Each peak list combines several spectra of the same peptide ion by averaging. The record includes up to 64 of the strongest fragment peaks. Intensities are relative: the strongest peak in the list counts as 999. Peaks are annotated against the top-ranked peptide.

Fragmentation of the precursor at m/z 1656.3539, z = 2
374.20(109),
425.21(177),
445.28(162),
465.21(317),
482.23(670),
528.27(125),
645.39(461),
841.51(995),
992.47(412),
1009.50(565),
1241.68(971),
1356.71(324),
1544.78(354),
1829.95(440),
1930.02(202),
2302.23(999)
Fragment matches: y4 (445.28); y6 (645.39); y8 (841.51); y13 (1241.68); y14 (1356.71); y16 (1544.78); y19 (1829.95); y23 (2302.23); b5 (528.27); b10-18 (992.47); PYI internal (374.20)
Suggested sequence: GIEEVGPNN(+0.98)VPYIVATITSN(+0.98)SAGGQPVSLANLK (45%); GIEEVGPN(+0.98)NVPYIVATITSN(+0.98)SAGGQPVSLANLK (40%)
Source protein: Tryptophanase (tnaA, P0A853); Protein's organism: Escherichia coli

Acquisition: The sample was sourced from Escherichia coli. Spectra were acquired by HCD fragmentation.